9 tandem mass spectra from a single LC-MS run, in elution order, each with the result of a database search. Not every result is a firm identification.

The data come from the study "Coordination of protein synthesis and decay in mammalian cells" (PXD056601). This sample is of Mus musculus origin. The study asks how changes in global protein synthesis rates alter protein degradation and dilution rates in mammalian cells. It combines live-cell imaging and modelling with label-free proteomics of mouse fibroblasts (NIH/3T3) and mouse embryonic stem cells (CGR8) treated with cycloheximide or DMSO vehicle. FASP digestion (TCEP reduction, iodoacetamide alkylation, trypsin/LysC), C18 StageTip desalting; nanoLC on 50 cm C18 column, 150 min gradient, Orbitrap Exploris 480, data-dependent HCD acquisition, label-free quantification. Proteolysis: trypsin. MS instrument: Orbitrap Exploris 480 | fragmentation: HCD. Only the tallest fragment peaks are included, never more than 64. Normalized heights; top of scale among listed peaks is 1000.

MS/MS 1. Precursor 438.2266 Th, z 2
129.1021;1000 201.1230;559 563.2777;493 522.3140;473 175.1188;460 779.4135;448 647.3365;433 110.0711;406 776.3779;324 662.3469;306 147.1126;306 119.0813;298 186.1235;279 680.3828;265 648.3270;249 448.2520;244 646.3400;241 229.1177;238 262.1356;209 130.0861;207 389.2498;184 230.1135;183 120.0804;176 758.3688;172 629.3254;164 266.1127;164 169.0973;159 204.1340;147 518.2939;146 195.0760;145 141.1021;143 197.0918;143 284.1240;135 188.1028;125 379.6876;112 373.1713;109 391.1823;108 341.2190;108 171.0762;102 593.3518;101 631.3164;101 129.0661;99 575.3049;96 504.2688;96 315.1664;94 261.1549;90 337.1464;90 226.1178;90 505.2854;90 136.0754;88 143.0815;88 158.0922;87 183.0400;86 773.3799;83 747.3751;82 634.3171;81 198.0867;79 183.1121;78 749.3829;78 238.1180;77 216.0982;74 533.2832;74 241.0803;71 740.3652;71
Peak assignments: 147.1126 y1+, 204.1340 y2+, 389.2498 y4+, 518.2939 y5+, 647.3365 y6+, 776.3779 y7+, 229.1177 b2+, 129.1021 y1-H2O+, 130.0861 y1-NH3+, 186.1235 y2-H2O+, 629.3254 y6-H2O+, 315.1664 y6-H2O++, 758.3688 y7-H2O+, 379.6876 y7-H2O++, 201.1230 a2+
Likeliest peptide: VEEEGKGK (prob. 99%)

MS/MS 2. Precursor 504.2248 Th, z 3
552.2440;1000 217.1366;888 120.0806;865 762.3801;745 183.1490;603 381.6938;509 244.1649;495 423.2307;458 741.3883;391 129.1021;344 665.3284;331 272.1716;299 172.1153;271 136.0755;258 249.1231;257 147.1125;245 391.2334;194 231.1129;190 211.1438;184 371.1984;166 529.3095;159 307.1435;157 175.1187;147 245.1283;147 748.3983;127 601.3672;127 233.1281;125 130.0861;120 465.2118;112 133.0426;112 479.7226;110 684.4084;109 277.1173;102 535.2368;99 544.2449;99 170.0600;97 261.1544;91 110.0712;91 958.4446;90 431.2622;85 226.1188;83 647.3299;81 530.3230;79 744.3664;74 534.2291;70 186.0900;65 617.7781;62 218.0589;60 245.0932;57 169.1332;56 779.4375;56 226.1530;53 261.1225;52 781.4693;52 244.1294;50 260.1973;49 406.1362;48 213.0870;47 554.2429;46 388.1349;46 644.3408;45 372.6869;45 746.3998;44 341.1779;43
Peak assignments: 175.1187 y1+, 272.1716 y2+, 529.3095 y4+, 644.3408 y5+, 741.3883 y6+, 371.1984 y6++, 958.4446 y8+, 479.7226 y8++, 544.2449 y9++, 617.7781 y10++, 277.1173 b2+, 535.2368 y9-H2O++, 249.1231 a2+, 120.0806 immonium F, 133.0426 immonium C(cam)
Likeliest peptide: EFFEGC[Carbamidomethyl]PDKEPR (prob. 99%)

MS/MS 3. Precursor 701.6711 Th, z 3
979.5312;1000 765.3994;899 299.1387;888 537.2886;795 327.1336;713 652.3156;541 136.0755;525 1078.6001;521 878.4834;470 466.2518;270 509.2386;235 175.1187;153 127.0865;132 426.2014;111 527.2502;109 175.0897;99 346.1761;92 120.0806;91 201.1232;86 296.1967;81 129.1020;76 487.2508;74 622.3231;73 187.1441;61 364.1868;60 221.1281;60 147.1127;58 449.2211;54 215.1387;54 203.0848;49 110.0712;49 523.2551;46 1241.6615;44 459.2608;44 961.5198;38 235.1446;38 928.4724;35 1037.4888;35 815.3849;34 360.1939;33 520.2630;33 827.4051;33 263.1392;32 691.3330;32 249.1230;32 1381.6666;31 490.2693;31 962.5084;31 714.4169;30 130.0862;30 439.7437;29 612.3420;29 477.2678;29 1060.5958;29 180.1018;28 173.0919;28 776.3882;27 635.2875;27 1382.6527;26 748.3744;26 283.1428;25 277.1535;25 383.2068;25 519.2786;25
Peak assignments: 147.1127 y1+, 1037.4888 y9+, 1381.6666 y12+, 691.3330 y12++, 776.3882 y14++, 203.0848 b2+, 129.1020 y1-H2O+, 130.0862 y1-NH3+, 477.2678 y4-NH3+, 175.0897 a2+, 120.0806 immonium F
Likeliest peptide: AMTFTAVSEKDNQEGTFVK (prob. 60%)

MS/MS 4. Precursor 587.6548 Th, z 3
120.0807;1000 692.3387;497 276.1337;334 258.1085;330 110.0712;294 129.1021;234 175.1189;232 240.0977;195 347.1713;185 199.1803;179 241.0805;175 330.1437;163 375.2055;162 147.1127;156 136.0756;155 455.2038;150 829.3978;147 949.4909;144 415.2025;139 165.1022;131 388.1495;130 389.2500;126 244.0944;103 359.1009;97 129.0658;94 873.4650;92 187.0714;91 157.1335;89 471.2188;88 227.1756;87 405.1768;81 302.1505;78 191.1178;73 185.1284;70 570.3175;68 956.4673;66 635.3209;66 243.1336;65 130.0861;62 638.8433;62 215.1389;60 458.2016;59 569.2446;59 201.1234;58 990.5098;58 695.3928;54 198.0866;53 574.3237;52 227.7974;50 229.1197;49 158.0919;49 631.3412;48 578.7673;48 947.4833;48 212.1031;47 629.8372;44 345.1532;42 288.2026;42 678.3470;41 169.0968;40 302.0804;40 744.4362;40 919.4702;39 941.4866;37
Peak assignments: 147.1127 y1+, 574.3237 y9++, 638.8433 y10++, 695.3928 y11++, 258.1085 b2+, 129.1021 y1-H2O+, 130.0861 y1-NH3+, 629.8372 y10-H2O++, 240.0977 b2-H2O+, 241.0805 b2-NH3+
Likeliest peptide: EQIIEMELKEEIKK isolated at M+1 (prob. 90%)

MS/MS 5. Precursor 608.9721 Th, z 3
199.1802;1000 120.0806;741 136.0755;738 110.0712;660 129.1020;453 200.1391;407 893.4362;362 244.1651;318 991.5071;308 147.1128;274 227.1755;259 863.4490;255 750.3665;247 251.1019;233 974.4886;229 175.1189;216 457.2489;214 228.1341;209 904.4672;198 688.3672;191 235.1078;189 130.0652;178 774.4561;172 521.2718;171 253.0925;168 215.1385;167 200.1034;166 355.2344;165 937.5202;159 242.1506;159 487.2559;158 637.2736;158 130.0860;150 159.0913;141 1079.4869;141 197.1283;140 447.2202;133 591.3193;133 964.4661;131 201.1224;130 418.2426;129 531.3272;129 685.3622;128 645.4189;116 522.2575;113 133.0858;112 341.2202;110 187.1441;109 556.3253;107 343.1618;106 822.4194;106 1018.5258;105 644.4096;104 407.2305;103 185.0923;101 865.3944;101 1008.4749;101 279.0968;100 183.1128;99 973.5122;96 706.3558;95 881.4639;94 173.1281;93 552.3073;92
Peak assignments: 147.1128 y1+, 552.3073 y4+, 893.4362 y7+, 447.2202 y7++, 1008.4749 y8+, 227.1755 b2+, 341.2202 b3+, 129.1020 y1-H2O+, 130.0860 y1-NH3+, 199.1802 a2+, 343.1618 NID internal, 120.0806 immonium F, 159.0913 immonium W
Likeliest peptide: LINIDFTDPDESKW[Trp->Kynurenin]K (prob. 35%)

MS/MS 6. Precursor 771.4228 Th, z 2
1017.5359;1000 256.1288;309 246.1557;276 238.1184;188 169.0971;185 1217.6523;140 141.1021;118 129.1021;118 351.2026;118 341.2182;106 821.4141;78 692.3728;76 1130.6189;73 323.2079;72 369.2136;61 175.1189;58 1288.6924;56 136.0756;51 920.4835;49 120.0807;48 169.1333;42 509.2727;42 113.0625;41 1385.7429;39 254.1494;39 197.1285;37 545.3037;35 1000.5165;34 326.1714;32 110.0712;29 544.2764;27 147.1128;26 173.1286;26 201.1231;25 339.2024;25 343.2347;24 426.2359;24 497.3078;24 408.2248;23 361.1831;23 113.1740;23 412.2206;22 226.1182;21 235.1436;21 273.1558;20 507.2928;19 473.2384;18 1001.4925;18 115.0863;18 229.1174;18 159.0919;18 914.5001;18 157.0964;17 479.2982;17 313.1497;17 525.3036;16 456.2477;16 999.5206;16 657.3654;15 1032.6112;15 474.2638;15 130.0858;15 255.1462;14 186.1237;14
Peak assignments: 175.1189 y1+, 246.1557 y2+, 361.1831 y3+, 474.2638 y4+, 545.3037 y5+, 692.3728 y6+, 821.4141 y7+, 920.4835 y8+, 1017.5359 y9+, 509.2727 y9++, 1130.6189 y10+, 1217.6523 y11+, 1288.6924 y12+, 1385.7429 y13+, 157.0964 b2+, 254.1494 b3+, 412.2206 b5+, 525.3036 b6+, 999.5206 y9-H2O+, 1000.5165 y9-NH3+, 507.2928 b6-H2O+, 129.1021 a2+, 497.3078 a6+, 141.1021 PA-CO internal, 169.0971 PA internal, 169.1333 VP-CO internal, 173.1286 SL-CO internal, 197.1285 VP internal, 201.1231 SL internal, 229.1174 VE internal, 238.1184 PAS-H2O internal, 256.1288 PAS internal, 326.1714 PVE internal, 369.2136 PASL internal, 473.2384 PVEF internal, 544.2764 PVEFA internal, 657.3654 PVEFAI internal, 120.0807 immonium F
Likeliest peptide: GVPASLPVEFAIDAR (prob. 99%)

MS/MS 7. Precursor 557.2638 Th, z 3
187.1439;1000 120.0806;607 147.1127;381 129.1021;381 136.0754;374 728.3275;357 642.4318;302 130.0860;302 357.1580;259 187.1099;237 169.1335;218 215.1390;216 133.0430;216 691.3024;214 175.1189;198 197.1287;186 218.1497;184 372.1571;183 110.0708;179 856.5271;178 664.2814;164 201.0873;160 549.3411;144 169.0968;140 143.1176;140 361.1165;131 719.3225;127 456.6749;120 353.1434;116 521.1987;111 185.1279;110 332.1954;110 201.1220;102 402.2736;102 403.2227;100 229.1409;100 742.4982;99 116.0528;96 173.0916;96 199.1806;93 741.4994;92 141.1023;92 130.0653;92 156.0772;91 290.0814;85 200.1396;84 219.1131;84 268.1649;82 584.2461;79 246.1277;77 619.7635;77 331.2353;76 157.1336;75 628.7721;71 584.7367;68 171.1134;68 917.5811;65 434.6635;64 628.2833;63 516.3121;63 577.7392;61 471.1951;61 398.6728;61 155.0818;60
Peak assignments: 147.1127 y1+, 218.1497 y2+, 516.3121 y5+, 628.2833 y11++, 728.3275 y13++, 215.1390 b2+, 129.1021 y1-H2O+, 130.0860 y1-NH3+, 200.1396 y2-H2O+, 201.1220 y2-NH3+, 719.3225 y13-H2O++, 197.1287 b2-H2O+, 268.1649 b3-H2O+, 187.1439 a2+, 361.1165 AEC[Carbamidomethyl] internal, 133.0430 immonium C(cam)
Likeliest peptide: TIAEC[Carbamidomethyl]LADELINAAK plus a calcium ion in place of two protons (+37.947 Da), site not determined (prob. 40%)

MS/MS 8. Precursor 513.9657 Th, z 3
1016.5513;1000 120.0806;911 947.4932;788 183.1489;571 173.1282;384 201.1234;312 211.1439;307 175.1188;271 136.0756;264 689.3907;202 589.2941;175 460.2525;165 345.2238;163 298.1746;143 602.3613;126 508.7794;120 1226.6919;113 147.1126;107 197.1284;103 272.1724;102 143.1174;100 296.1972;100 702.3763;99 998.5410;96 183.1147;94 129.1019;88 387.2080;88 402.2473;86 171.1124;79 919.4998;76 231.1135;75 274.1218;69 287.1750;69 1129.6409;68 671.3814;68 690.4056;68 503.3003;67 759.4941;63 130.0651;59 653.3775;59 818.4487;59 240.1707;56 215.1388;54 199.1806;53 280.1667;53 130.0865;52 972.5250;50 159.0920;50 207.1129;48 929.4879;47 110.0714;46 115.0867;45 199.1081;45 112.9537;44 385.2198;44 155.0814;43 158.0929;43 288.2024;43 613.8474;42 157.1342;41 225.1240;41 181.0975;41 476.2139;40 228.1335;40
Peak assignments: 175.1188 y1+, 288.2024 y2+, 402.2473 y3+, 602.3613 y5+, 689.3907 y6+, 919.4998 y8+, 460.2525 y8++, 1016.5513 y9+, 508.7794 y9++, 1129.6409 y10+, 1226.6919 y11+, 613.8474 y11++, 201.1234 b2+, 158.0929 y1-NH3+, 385.2198 y3-NH3+, 671.3814 y6-H2O+, 818.4487 y7-H2O+, 998.5410 y9-H2O+, 183.1147 b2-H2O+, 296.1972 b3-H2O+, 173.1282 a2+, 181.0975 PT[Dehydrated] internal, 183.1489 LP-CO internal, 211.1439 LP internal, 228.1335 LN internal, 231.1135 T[Dehydrated]F internal, 280.1667 SLP-H2O internal, 298.1746 SLP internal, 120.0806 immonium F
Likeliest peptide: ISLPLPT[Dehydrated]FSSLNLR (prob. 55%); or ISLPLPTFS[Dehydrated]SLNLR (prob. 25%)

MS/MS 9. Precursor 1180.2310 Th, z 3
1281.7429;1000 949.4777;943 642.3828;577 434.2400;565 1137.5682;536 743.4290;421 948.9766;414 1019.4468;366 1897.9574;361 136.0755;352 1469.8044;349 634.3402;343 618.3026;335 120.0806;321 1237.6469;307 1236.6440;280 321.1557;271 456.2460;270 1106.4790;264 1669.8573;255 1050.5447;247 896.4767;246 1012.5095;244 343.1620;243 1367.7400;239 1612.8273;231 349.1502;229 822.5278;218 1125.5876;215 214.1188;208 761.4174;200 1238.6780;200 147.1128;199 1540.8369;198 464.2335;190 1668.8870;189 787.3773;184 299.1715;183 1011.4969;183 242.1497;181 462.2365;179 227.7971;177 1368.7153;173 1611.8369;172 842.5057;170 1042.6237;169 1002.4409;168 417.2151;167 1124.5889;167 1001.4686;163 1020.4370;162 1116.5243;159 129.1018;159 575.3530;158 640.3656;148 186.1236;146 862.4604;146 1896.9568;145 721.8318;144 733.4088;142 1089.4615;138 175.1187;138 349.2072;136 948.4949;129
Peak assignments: 175.1187 y1+, 575.3530 y5+, 761.4174 y7+, 862.4604 y8+, 1050.5447 y10+, 1137.5682 y11+, 1236.6440 y12+, 214.1188 b2+, 343.1620 b3+, 456.2460 b4+, 186.1236 a2+, 120.0806 immonium F, 136.0755 immonium Y, 1237.6469 y12+ isotope
Likeliest peptide: NVELINEEAAMFDSLLM[Oxidation]DSYVSSTTGESVITR isolated at M+1 (prob. 65%); or NVELINEEAAM[Oxidation]FDSLLMDSYVSSTTGESVITR isolated at M+1 (prob. 20%)